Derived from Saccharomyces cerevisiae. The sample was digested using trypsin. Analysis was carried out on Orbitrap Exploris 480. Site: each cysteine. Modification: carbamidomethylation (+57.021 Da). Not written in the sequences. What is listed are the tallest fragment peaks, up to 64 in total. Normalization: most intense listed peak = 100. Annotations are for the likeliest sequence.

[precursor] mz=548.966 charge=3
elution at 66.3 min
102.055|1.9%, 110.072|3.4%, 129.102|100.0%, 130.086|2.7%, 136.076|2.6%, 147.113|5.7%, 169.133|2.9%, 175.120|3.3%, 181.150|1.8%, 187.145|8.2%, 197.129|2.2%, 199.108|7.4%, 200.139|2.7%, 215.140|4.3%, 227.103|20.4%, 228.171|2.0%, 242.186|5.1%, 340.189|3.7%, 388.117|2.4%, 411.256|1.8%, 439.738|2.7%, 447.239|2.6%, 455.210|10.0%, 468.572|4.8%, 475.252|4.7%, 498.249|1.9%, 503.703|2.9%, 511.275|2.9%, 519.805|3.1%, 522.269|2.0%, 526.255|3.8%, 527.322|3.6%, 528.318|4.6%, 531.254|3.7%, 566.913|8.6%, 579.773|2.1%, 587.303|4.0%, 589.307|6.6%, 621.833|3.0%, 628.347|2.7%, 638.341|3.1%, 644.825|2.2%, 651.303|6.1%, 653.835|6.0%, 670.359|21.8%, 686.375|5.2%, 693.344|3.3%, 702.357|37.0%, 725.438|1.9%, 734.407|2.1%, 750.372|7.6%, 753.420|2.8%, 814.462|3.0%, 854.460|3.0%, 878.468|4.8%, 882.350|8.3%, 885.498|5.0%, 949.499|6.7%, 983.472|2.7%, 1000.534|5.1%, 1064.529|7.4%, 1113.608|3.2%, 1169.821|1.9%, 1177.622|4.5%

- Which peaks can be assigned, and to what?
  102.055 → E immonium
129.102 → y1-H2O
130.086 → y1-NH3
147.113 → y1
228.171 → y2-H2O
242.186 → b2
340.189 → b6-NH3^2+
439.738 → y7^2+
468.572 → y12^3+
475.252 → y8^2+
511.275 → y13^3+
522.269 → y4
526.255 → int. PEIDA
587.303 → y5-CH4SO
589.307 → y10^2+
621.833 → y11-CH4SO^2+
644.825 → y11-H2O^2+
651.303 → y5
653.835 → y11^2+
670.359 → y12-CH4SO^2+
686.375 → y6-CH4SO
693.344 → y12-H2O^2+
702.357 → y12^2+
750.372 → y6
878.468 → y7
949.499 → y8
1000.534 → y9-CH4SO
1064.529 → y9
1177.622 → y10

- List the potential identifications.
  IKPEIDAKVEEM[+15.9949]VK (99%)